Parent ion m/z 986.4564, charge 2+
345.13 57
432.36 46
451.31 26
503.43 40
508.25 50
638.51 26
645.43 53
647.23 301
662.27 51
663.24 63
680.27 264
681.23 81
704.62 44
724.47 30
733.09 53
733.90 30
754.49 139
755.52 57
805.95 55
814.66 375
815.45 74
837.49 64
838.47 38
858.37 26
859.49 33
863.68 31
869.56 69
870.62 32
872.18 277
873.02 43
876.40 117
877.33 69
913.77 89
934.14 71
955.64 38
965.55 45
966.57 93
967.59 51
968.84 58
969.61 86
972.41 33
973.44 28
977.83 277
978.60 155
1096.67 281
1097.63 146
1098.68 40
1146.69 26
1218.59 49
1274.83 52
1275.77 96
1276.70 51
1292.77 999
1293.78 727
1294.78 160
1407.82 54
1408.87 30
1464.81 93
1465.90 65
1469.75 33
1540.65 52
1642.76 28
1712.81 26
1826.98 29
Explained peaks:
432.36 y4
503.43 y5 +A
754.49 y7 +NH
869.56 y8 +D
1096.67 y10 +IN
1292.77 y12 +PV
647.23 y12^2
1407.82 y13 +D
704.62 y13^2
1464.81 y14 +G
733.09 y14^2
814.66 y15^2 +Y
872.18 y16^2 +D
345.13 b3 +NDD
508.25 b4 +Y
680.27 b6 +GD
876.40 b8 +PV
1218.59 b11 +IND
1469.75 b13 +NH
1540.65 b14 +A
1712.81 b16 +TA
913.77 b17^2 +L
965.55 y9-18
966.57 y9-17
1274.83 y12-18
1275.77 y12-17
662.27 b6-18
663.24 b6-17
858.37 b8-18
859.49 b8-17
972.41 b9-17
977.83 precursor-18^2
681.23 b6 M+1
755.52 y7 M+1
870.62 y8 M+1
877.33 b8 M+1
967.59 y9-17 M+1
1097.63 y10 M+1
1276.70 y12-17 M+1
1293.78 y12 M+1
1408.87 y13 M+1
1465.90 y14 M+1
Hits:
* NDDYGDPVINDNHATALK (confidence 99%)
Modifications: none; Calculated monoisotopic mass: 1970.8970 Da; Error: +0.6 ppm; Explained intensity: 82%; Neutral mass: 1970.898 Da; Order not shown by the fragments: N1-D2, P7-V8, I9-N10, N12-H13, T15-A16

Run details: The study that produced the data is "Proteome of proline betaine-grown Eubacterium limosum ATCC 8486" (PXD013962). The sample material stems from Eubacterium limosum. The study asks which enzymes let the human gut acetogen Eubacterium limosum demethylate proline betaine to N-methyl proline. Cells grown on defined medium with proline betaine were profiled by proteomics, and the proteomes were compared with lactate-grown cells to find the proline betaine:tetrahydrofolate methyltransferase system. Proteins were proteolysed with trypsin. What were the spectra measured on? Orbitrap Fusion. Fragment tolerance: 0.5 m/z.